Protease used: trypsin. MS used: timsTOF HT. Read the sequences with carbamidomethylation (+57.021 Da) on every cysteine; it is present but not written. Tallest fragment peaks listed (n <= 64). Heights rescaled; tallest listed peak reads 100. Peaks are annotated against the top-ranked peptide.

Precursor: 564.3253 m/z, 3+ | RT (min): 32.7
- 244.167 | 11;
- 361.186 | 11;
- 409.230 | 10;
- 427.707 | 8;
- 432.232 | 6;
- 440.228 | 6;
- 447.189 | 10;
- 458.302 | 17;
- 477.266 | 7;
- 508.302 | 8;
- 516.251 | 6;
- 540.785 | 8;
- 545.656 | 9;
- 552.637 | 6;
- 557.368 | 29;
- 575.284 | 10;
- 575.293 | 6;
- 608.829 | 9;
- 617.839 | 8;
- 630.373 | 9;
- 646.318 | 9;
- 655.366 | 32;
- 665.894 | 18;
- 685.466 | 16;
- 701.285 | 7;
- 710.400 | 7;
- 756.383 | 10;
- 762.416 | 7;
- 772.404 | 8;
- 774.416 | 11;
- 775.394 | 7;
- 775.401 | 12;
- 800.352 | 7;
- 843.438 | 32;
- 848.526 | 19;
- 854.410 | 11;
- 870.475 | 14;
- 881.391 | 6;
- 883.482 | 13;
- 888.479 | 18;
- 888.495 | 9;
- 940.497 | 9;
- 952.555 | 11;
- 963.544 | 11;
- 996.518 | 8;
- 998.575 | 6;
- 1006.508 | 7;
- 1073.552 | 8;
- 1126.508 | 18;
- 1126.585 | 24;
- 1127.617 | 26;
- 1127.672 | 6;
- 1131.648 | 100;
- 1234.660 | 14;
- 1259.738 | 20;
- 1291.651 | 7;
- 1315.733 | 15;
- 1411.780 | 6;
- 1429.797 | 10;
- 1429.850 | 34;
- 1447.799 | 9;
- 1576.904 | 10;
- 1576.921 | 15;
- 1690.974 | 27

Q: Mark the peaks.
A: 244.167 = y2 +PK, 458.302 = y4 +TI, 557.368 = y5 +V, 685.466 = y6 +K, 848.526 = y7 +Y, 963.544 = y8 +D, 1131.648 = y10 +PA, 1259.738 = y11 +K, 630.373 = y11(2+), 665.894 = y12(2+) +A, 1429.850 = y13 +V, 1576.904 = y14 +F, 361.186 = b4, 432.232 = b5 +A, 843.438 = b9, 1006.508 = b10 +Y, 1447.799 = b14, 710.400 = b8-18, 608.829 = b12-17(2+), 1429.797 = b14-18, 447.189 = PADY internal, 575.284 = PADYK internal

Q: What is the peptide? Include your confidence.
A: GGFVAKPADYKVTIPK
Est. probability: 99%
Close rivals: none

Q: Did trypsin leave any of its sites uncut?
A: 1 skipped, after K11.

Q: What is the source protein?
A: YceI family protein (D1632_17145, A0A3M7L994), residues 145 to 160.

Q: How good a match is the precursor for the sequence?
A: Taking 564.3224 as the calculated m/z, the error equals +5.1 ppm.

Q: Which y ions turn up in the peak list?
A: y2, y4, y5, y6, y7, y8, y10, y11, y12, y13 and y14.